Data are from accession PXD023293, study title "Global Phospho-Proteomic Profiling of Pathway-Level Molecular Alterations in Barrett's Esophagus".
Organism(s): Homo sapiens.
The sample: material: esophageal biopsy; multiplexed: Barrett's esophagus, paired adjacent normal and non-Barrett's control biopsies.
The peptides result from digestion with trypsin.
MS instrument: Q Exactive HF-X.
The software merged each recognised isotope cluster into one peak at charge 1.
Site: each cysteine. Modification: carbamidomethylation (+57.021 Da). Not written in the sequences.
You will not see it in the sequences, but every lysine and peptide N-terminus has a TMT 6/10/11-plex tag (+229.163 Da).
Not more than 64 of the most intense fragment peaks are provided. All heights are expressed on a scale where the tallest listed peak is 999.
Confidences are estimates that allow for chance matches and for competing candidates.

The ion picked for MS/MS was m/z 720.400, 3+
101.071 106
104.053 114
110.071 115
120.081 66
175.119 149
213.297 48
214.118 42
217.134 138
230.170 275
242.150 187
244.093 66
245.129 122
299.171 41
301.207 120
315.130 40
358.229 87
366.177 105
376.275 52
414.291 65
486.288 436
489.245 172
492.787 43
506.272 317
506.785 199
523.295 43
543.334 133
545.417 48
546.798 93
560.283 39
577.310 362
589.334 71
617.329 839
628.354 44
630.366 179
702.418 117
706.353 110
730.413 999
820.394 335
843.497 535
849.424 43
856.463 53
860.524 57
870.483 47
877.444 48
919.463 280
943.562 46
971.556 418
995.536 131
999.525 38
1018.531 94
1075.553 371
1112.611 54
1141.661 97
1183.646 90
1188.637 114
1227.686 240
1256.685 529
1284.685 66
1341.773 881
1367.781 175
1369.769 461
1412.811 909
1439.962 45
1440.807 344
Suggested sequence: QQMILQIGVVNEAPFSR - 99%
PTMs: only the fixed ones | Chemical formula: C93[13C]4H160N25[15N]O27S | Calculated monoisotopic mass: 2158.1771 Da | Explained intensity: 57% | Bonds covered: 14 of 16 | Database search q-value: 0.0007 | Species: Homo sapiens | Order taken from the database: P14-S16
Labelled peaks:
101.071 106 imm Q
104.053 114 imm M
110.071 115 none
120.081 66 imm F
175.119 149 y1
213.297 48 none
214.118 42 int VN
217.134 138 int PF-CO
230.170 275 tag ion
242.150 187 int LQ
244.093 66 int NE
245.129 122 int PF
299.171 41 int QIG
301.207 120 none
315.130 40 int NEA
358.229 87 b1
366.177 105 none
376.275 52 none
414.291 65 none
486.288 436 b2
489.245 172 y4-NH3
492.787 43 none
506.272 317 y4
506.785 199 none
523.295 43 none
543.334 133 none
545.417 48 none
546.798 93 none
560.283 39 y5-NH3
577.310 362 y5
589.334 71 a3
617.329 839 b3
628.354 44 none
630.366 179 none
702.418 117 a4
706.353 110 y6
730.413 999 b4
820.394 335 y7
843.497 535 b5
849.424 43 none
856.463 53 none
860.524 57 none
870.483 47 none
877.444 48 none
919.463 280 y8
943.562 46 a6
971.556 418 b6
995.536 131 none
999.525 38 none
1018.531 94 y9
1075.553 371 y10
1112.611 54 none
1141.661 97 b8
1183.646 90 none
1188.637 114 y11
1227.686 240 none
1256.685 529 none
1284.685 66 none
1341.773 881 none
1367.781 175 none
1369.769 461 none
1412.811 909 none
1439.962 45 none
1440.807 344 none